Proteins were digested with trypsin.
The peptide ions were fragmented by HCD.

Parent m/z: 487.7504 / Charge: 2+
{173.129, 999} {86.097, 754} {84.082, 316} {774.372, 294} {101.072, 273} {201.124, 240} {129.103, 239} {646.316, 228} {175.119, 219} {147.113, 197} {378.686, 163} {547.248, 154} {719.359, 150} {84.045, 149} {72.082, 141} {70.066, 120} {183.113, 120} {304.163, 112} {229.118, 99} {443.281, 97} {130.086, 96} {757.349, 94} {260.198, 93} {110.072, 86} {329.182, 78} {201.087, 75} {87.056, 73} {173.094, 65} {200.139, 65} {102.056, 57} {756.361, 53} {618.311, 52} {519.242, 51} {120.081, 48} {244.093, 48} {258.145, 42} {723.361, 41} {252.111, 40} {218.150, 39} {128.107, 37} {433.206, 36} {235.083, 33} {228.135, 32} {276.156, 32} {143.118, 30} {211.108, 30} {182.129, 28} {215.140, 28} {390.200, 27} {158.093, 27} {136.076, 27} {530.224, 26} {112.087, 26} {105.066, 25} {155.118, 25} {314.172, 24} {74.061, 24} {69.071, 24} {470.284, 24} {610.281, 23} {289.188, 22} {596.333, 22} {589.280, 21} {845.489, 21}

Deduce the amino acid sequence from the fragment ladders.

Precursor record: m/z 487.7504 | charge 2+ | neutral mass 973.486 Da.

The y-ion series, read from the C-terminus, with a start of 19.018 (water plus a proton):
y1 175.119: +156.101 = R
y2 304.163: +129.044 = E
y3 433.206: +129.043 = E
y4 547.248: +114.042 = N
y5 646.316: +99.068 = V
y6 774.372: +128.056 = Q
Final y -> MH+: 200.12 = a gap that fits L/I + S, or T + V (order open)

b series, N-terminal residue first, counted from a proton (1.007):
b2 201.124: +200.117 = a gap that fits L/I + S, or T + V (order open)
b3 329.182: +128.058 = Q

That gives {200.117}QVNEER; these steps do not settle the rest.

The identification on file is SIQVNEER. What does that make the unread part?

SI accounts for the 200.117 gap (calc. 200.116).
The whole peptide comes to 973.483 Da, against 973.486 measured.

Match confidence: 0.99
Assignments:
Imm-V: 72.082
Imm-E-H2O: 84.045
Imm-L/I: 86.097
Imm-N: 87.056
Imm-Q: 101.072
Imm-E: 102.056
Imm-R-NH3: 112.087
y1-NH3: 158.093
a2: 173.129
y1: 175.119
b2-H2O: 183.113
internal QV-CO: 200.139
b2: 201.124
internal QV: 228.135
internal NE: 244.093
y2: 304.163
b3: 329.182
y6-H2O 2+: 378.686
y3: 433.206
y4-NH3: 530.224
y4: 547.248
y5: 646.316
y6-H2O: 756.361
y6-NH3: 757.349
y6: 774.372